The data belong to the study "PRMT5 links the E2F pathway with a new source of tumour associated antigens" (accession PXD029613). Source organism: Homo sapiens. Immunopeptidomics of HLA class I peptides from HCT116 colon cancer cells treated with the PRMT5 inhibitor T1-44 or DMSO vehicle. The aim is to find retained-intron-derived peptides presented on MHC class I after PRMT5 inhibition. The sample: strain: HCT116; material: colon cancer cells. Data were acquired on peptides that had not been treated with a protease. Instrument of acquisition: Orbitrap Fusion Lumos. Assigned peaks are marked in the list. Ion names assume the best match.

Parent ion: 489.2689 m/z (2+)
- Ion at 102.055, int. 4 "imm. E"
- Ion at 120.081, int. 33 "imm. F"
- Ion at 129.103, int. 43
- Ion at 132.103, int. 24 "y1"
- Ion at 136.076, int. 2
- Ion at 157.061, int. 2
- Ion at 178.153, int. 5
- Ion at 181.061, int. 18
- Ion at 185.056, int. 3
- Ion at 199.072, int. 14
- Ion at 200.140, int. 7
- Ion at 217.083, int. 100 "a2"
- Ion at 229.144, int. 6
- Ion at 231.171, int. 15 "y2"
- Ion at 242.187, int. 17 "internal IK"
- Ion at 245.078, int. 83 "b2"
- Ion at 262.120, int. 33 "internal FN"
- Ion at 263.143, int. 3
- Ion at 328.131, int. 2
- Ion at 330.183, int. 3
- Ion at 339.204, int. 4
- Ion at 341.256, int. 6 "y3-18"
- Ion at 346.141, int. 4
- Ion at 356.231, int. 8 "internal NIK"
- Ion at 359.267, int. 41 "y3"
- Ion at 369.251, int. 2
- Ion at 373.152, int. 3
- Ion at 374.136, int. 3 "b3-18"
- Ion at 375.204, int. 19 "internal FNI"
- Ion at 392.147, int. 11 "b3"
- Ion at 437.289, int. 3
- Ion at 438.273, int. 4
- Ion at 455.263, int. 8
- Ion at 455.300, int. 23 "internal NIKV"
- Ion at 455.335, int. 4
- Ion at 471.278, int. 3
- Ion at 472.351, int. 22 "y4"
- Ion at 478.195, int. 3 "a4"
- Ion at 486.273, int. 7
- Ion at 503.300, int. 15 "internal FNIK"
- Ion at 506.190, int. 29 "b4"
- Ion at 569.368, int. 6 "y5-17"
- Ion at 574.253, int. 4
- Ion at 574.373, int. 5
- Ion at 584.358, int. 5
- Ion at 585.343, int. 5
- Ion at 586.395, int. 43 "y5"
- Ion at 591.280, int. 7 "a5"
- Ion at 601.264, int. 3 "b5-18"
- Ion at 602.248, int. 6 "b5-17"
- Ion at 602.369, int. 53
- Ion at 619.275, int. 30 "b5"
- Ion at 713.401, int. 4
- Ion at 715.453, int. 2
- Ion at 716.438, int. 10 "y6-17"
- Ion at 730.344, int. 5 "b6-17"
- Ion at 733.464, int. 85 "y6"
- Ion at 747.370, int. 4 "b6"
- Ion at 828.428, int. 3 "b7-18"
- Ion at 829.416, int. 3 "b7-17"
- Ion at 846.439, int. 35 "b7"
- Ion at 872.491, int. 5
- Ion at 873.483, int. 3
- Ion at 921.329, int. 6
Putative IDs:
1. DEFNIKVL, probability 98%
Modifications: none; Calculated mass: 976.5229 Da; Precursor error: +0.3 ppm; Cleavages seen: 6 of 7; Measured neutral mass: 976.523 Da; Order not fixed by the main ion series: D1-E2